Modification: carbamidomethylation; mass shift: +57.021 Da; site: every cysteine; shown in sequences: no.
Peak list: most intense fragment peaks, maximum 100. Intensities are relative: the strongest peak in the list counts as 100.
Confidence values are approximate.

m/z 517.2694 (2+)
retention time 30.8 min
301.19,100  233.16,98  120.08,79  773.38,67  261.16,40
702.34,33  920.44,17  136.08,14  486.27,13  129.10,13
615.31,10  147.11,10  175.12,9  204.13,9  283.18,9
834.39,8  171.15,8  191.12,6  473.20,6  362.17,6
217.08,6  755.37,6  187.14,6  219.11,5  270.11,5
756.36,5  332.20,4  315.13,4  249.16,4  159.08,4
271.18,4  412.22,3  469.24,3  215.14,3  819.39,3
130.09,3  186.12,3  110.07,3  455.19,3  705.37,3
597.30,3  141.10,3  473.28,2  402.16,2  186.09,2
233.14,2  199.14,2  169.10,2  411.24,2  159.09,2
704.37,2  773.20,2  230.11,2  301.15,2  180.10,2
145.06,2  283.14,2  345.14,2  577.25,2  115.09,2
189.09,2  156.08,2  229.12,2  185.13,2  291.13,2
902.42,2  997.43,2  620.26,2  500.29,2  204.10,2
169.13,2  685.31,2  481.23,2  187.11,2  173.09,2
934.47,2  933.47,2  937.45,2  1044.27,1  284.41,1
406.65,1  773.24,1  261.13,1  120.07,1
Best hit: LFASEGQPGK (99%)
Elemental formula: C46H72N12O15 | Theoretical neutral mass: 1032.5240 Da | Bonds covered: 8 of 9 | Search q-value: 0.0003 | Residues the ladder does not order: G6-Q7
What each peak is:
y1 +K: 147.11
y2 +G: 204.13
y3 +P: 301.19
y5 +GQ: 486.27
y6 +E: 615.31
y7 +S: 702.34
y8 +A: 773.38
y9 +F: 920.44
b2 +LF: 261.16
b3 +A: 332.20
y1-H2O: 129.10
y1-NH3: 130.09
y2-H2O: 186.12
y2-NH3: 187.11
y3-H2O: 283.18
y4-NH3: 412.22
y5-NH3: 469.24
y6-H2O: 597.30
y7-NH3: 685.31
y8-H2O: 755.37
y8-NH3: 756.36
a2: 233.16
internal-AS: 159.08
internal-GQ: 186.09
internal-SE-CO: 189.09
internal-FA-CO: 191.12
internal-SE: 217.08
internal-FA: 219.11
internal-GQP: 283.14
internal-EGQ: 315.13
internal-ASEG: 345.14
internal-SEGQ: 402.16
imm. F: 120.08

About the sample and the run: organism=Homo sapiens. Recorded for this sample: material: laser-microdissected kidney biopsy tissue (FFPE); clinical group: idiopathic nephrotic syndrome. Protein cleavage by trypsin. Instrument: Orbitrap Exploris 480 (fragmentation by HCD).